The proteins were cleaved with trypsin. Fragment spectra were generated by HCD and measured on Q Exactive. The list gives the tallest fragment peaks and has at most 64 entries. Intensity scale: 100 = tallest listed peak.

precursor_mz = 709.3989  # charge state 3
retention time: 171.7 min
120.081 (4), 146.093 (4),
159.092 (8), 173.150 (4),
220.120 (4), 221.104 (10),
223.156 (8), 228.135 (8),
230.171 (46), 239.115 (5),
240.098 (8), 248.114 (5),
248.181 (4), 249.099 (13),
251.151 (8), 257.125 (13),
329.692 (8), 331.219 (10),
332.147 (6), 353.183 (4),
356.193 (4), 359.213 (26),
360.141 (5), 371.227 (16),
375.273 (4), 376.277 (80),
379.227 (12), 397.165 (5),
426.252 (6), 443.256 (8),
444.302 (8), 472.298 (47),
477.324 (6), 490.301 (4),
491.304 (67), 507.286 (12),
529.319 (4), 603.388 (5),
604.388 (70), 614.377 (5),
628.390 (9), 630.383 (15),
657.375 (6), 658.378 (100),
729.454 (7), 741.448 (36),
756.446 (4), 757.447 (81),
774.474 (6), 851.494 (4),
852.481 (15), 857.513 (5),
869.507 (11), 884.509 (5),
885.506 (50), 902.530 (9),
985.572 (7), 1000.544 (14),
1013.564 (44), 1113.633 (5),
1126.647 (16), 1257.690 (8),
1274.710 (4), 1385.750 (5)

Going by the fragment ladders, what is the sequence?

Precursor (3+) at m/z 709.3989: neutral mass 2125.175 Da.

Series: y; read from: C-terminus; start: water plus a proton (19.018):
y1 376.277: +357.259 = K(+229.16)
y2 491.304: +115.027 = D
y3 604.388: +113.084 = L/I
y4 741.448: +137.060 = H
y5 869.507: +128.059 = Q
y6 1000.544: +131.037 = M
y7 1113.633: +113.089 = L/I
Delta mass, final y ion to intact peptide (MH+): 1012.55 = unidentified residues

With a proton (1.007) as the starting point, the b ladder from the N-terminus reads:
b1 359.213: +358.206 = E with the terminal +229.16
b2 472.298: +113.085 = L/I
b3 658.378: +186.080 = W
b4 757.447: +99.069 = V
b5 885.506: +128.059 = Q
b6 1013.564: +128.058 = Q
b7 1126.647: +113.083 = L/I
b8 1257.690: +131.043 = M
b9 1385.750: +128.060 = Q

For the matched peptide, [+229.1629]-ELWVQQLMQHLDK[+229.1629], the calculated mass is 2125.176 Da. Telling L from I takes more than these masses.

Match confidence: 99%
Explained peaks: 658.378 = b(3) | 757.447 = b(4) | 376.277 = y(1) | 604.388 = y(3) | 491.304 = y(2) | 885.506 = b(5) | 472.298 = b(2) | 230.171 = tag ion | 1013.564 = b(6) | 741.448 = y(4) | 359.213 = b(1) | 371.227 = y(4)++ | 1126.647 = b(7) | 630.383 = a(3) | 852.481 = y(5)-NH3 | 1000.544 = y(6) | 257.125 = int(QQ) | 869.507 = y(5) | 331.219 = a(1) | 444.302 = a(2) | 223.156 = int(HL-CO) | 159.092 = W immonium | 251.151 = int(HL) | 228.135 = int(VQ) | 1257.690 = b(8) | 729.454 = a(4) | 985.572 = a(6) | 426.252 = y(5)-H2O++ | 857.513 = a(5) | 397.165 = int(MQH) | 1385.750 = b(9) | 1113.633 = y(7) | 851.494 = y(5)-H2O | 356.193 = int(VQQ)